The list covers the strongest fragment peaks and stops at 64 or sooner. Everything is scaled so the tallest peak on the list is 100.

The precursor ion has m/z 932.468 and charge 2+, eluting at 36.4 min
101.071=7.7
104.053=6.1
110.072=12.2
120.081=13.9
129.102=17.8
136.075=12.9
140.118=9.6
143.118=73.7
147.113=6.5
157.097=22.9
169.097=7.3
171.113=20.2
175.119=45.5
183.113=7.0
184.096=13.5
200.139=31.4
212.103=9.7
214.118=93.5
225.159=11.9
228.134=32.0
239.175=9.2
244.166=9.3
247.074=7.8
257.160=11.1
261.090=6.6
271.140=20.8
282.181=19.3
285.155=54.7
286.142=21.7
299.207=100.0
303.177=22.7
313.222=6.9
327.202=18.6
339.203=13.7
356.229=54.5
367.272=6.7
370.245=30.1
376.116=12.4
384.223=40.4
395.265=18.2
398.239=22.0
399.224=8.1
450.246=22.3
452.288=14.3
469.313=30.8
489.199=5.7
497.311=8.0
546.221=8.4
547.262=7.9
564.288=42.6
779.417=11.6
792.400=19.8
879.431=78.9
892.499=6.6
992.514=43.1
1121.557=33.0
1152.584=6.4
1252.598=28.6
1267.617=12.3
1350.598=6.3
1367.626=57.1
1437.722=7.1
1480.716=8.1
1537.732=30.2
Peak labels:
ion	m/z
immonium Q	101.071
immonium M	104.053
immonium F	120.081
a2	129.102
int(GI-CO)	143.118
b2	157.097
int(GI)	171.113
y1	175.119
b3	214.118
int(GGI)	228.134
int(DM)	247.074
int(ME)	261.090
int(GGIG)	285.155
int(GID)	286.142
a4	299.207
y2	303.177
b4	327.202
a5	356.229
int(DME)	376.116
b5	384.223
int(IGID)	399.224
y3	450.246
a6	469.313
int(IDME)	489.199
b6	497.311
y4-NH3	547.262
y4	564.288
y5	792.400
y6	879.431
y7	992.514
y8	1121.557
y9	1252.598
y10-NH3	1350.598
y10	1367.626
y11	1480.716
y12	1537.732
ID: VGGIGIDMEISK(succ)NFQR
Match confidence: high, 90%
Modified residues: succinylation on K12; Formula: C80H130N22O27S; Backbone bonds with an ion: 14 of 15; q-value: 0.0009; Taxon: Mus musculus; Cleavage: one end was not made by the enzyme; Residues the ladder does not order: V1-G2

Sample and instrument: The biological material was derived from Mus musculus. Conditions of this sample: strain: C57BL/6; material: brain tissue; treatment: sham (saline injection); time: 3 days after surgery; extract: succinyllysine-enriched peptides. Proteolysis: trypsin. Spectra were acquired by HCD fragmentation; the instrument was Q Exactive HF.